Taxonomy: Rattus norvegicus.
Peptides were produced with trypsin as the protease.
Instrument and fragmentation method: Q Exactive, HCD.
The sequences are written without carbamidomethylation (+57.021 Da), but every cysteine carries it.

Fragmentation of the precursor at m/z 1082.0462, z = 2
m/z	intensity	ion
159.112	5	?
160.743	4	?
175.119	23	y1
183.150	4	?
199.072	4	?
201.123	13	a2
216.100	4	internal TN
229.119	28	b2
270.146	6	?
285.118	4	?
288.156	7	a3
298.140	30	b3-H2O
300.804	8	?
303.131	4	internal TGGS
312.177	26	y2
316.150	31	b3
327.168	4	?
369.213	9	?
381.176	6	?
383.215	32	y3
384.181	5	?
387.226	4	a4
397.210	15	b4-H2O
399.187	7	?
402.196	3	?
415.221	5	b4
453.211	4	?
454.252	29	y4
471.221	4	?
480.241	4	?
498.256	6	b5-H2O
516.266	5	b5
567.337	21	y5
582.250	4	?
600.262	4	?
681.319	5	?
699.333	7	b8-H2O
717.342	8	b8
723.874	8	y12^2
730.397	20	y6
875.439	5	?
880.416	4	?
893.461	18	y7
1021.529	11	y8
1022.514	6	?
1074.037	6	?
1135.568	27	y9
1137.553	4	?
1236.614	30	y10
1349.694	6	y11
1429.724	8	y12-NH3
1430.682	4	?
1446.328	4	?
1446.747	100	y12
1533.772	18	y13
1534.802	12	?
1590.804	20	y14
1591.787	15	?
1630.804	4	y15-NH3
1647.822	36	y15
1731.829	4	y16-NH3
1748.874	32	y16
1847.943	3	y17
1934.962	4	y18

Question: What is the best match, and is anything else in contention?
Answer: {"VESVTGGSPLTNQYYLAAHR": "confident, 99%"}

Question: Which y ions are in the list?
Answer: y1, y2, y3, y4, y5, y6, y7, y8, y9, y10, y11, y12, y13, y14, y15, y16, y17 and y18.

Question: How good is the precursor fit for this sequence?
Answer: Against the calculated m/z of 1082.0451, the error is +1.0 ppm.